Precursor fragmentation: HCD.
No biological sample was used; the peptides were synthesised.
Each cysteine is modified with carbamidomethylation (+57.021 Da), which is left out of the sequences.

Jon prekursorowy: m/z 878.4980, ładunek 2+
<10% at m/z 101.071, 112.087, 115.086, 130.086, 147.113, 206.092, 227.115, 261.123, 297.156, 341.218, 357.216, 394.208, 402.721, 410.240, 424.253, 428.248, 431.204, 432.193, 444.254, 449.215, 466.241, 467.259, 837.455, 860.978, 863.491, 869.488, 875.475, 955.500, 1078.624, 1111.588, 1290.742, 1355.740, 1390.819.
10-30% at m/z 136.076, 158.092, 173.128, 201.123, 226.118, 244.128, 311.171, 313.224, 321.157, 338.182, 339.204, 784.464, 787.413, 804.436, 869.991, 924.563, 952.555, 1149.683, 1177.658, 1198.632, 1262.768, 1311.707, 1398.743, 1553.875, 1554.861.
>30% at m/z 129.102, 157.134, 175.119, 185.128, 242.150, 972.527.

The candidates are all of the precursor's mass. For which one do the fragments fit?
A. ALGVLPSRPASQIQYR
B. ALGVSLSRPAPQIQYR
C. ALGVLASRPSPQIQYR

Candidate B. The counts of b and y ions that match are 8 for A, 14 for B and 10 for C.

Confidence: very high, 99%
Peak labels:
imm(Q): 101.071
imm(R-NH3): 112.087
imm(Y): 136.076
a2: 157.134
y1-NH3: 158.092
internal SL-CO: 173.128
y1: 175.119
b2: 185.128
internal SL: 201.123
internal PQ: 226.118
b3: 242.150
internal GVS: 244.128
internal APQ: 297.156
a4: 313.224
y2-NH3: 321.157
y2: 338.182
internal PQI: 339.204
b4: 341.218
internal LGVS: 357.216
internal PAPQ: 394.208
b5-H2O: 410.240
b5: 428.248
internal SLSR: 444.254
y3-NH3: 449.215
y3: 466.241
internal PQIQ: 467.259
b8: 784.464
y6-NH3: 787.413
y6: 804.436
precursor-H2O 2+: 869.488
precursor-NH3 2+: 869.991
y7: 875.475
a10: 924.563
b10: 952.555
y8-NH3: 955.500
y8: 972.527
b12: 1177.658
y10-NH3: 1198.632
b13: 1290.742
y11-NH3: 1311.707
y12-NH3: 1398.743